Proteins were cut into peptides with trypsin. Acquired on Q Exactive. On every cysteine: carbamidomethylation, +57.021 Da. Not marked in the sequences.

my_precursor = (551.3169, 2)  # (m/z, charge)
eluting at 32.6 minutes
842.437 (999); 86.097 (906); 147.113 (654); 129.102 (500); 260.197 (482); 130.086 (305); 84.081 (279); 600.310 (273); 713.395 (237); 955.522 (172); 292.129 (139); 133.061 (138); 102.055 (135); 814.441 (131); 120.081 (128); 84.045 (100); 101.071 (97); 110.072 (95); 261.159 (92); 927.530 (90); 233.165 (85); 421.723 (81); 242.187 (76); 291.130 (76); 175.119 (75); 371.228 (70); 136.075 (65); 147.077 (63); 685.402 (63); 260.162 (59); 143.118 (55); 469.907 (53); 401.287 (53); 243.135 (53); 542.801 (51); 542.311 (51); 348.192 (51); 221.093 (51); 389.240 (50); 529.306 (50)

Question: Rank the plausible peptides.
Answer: TRENVIEIK, probability 0.99

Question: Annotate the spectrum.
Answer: 84.045 imm(E-H2O), 84.081 imm(K-NH3), 86.097 imm(L/I), 102.055 imm(E), 129.102 y(1)-H2O, 130.086 y(1)-NH3, 147.113 y(1), 242.187 y(2)-H2O, 243.135 int. IE, 260.197 y(2), 348.192 b(6)-H2O++, 371.228 y(3)-H2O, 389.240 y(3), 421.723 b(7)++, 542.311 parent-H2O++, 542.801 parent-NH3++, 600.310 b(5), 685.402 a(6), 713.395 b(6), 814.441 a(7), 842.437 b(7), 927.530 a(8), 955.522 b(8)

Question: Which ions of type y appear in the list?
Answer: y1, y2 and y3.